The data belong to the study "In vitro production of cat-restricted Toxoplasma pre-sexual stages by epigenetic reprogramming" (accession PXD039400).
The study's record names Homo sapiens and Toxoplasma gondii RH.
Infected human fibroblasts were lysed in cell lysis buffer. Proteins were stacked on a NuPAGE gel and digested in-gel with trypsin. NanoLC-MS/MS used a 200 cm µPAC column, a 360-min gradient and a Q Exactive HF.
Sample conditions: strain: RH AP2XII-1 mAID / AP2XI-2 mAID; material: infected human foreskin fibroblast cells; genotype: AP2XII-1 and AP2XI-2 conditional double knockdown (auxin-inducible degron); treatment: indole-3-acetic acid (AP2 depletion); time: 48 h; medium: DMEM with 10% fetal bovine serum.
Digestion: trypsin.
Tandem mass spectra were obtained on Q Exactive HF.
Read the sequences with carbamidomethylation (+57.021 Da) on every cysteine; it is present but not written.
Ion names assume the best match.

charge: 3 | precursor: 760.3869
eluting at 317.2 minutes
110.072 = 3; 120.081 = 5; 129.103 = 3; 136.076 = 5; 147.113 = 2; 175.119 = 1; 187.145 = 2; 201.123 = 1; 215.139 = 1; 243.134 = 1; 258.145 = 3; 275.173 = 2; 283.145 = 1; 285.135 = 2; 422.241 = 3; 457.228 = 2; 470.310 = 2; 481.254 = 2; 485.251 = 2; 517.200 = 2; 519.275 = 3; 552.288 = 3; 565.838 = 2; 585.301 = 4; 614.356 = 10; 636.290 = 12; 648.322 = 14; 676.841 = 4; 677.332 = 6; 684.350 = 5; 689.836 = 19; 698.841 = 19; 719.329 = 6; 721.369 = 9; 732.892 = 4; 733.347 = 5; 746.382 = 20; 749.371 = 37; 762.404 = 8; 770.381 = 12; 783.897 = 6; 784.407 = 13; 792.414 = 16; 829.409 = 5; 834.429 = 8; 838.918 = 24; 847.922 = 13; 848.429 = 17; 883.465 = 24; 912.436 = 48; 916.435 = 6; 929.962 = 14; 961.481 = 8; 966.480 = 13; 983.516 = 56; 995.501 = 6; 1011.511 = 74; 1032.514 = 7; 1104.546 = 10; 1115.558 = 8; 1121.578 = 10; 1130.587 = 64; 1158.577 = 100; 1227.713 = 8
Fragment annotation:
- 110.072: Imm-H
- 120.081: Imm-F
- 129.103: y1-H2O
- 136.076: Imm-Y
- 147.113: y1
- 187.145: internal TL-CO
- 215.139: internal TL
- 258.145: y2-NH3
- 275.173: y2
- 285.135: internal FH
- 422.241: y3
- 485.251: internal VFHT
- 552.288: y9-H2O++
- 585.301: y4
- 636.290: b4
- 648.322: b9++
- 684.350: y11++
- 689.836: b10-H2O++
- 698.841: b10++
- 746.382: b11-H2O++
- 749.371: b5
- 770.381: y6
- 783.897: b12++
- 838.918: b13-H2O++
- 847.922: b13++
- 848.429: b13++ isotope
- 883.465: y7
- 912.436: b6
- 983.516: a7
- 1011.511: b7
- 1104.546: y9-NH3
- 1121.578: y9
- 1158.577: b8
Putative peptide: RW(diox)NFIYVFHTLGQYFQK
Assignment confidence: 75%
Runners-up: none
Observed mass: 2278.139 Da